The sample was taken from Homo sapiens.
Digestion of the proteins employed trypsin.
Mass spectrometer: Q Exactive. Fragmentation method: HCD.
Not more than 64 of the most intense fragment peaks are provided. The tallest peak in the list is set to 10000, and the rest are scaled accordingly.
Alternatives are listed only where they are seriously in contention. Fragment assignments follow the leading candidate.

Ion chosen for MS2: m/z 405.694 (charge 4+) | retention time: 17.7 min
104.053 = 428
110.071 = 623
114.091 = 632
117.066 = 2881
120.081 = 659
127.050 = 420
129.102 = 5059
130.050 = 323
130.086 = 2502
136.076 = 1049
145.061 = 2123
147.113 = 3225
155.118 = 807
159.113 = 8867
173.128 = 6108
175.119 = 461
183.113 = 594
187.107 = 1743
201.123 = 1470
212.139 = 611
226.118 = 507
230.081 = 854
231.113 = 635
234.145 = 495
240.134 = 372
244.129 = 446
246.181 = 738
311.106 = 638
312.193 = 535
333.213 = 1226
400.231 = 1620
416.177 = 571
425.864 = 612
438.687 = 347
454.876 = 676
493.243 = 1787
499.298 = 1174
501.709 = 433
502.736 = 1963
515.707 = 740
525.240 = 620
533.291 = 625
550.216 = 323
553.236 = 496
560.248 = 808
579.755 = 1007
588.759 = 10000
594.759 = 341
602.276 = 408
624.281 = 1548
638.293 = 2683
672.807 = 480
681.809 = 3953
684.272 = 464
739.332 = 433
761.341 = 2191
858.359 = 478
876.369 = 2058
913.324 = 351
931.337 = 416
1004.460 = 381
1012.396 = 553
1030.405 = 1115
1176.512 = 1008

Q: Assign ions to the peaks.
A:
104.053  imm M
110.071  imm H
117.066  a2
127.050  b2-H2O
129.102  y1-H2O
130.086  y1-NH3
145.061  b2
147.113  y1
159.113  internal-SV-CO
173.128  internal-SL-CO
183.113  internal-SL-H2O
187.107  internal-SV
201.123  internal-SL
240.134  b3-H2O
244.129  internal-DK
246.181  y2
333.213  y3
416.177  internal-GDKD
425.864  y11+++
438.687  y7++
454.876  y12+++
493.243  y4
502.736  y8++
560.248  y9++
579.755  y10-H2O++
588.759  y10++
624.281  y5
638.293  y11++
672.807  y12-H2O++
681.809  y12++
761.341  y6
858.359  y7-H2O
876.369  y7
1004.460  y8
1176.512  y10

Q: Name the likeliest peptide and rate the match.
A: {"GSLSVGDKDHMC[+57.0215]SVK": "very strong, 99%"}

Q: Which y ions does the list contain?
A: y1, y2, y3, y4, y5, y6, y7, y8, y9, y10, y11 and y12.

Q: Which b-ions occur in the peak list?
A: b2.